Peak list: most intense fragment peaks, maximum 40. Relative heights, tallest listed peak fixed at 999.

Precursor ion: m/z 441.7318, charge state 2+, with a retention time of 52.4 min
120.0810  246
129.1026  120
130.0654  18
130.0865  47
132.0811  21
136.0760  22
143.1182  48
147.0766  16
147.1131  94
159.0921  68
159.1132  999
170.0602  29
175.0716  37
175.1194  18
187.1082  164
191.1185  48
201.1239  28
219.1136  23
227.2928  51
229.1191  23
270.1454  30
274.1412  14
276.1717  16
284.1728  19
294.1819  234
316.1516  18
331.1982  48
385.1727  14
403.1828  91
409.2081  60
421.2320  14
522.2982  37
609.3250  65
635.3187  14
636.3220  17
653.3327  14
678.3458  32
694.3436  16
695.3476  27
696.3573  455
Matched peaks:
mz,ion
147.11,y1+
294.18,y2+
409.21,y3+
522.30,y4+
609.33,y5+
696.36,y6+
187.11,b2+
274.14,b3+
129.10,y1-H2O+
130.09,y1-NH3+
276.17,y2-H2O+
678.35,y6-H2O+
159.11,a2+
147.08,int(SS-CO)
175.07,int(SS)
201.12,int(SL)
229.12,int(LD)
316.15,int(SLD)
403.18,int(SSLD)
120.08,imm(F)
Call: SVSSLDFK
Est. probability: 0.99
Modifications: none | Chemical formula: C39H63N9O14 | Precursor mass error: -0.5 ppm | Bonds covered: 6 of 7 | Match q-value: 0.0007

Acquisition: Organism(s): Arabidopsis thaliana. Sample conditions: strain: Col-0; material: seedlings, 7-day-old; extract: streptavidin pull-down of biotinylated proteins, on-bead trypsin digest. The sample was digested using trypsin. These are HCD spectra acquired on Orbitrap Exploris 480.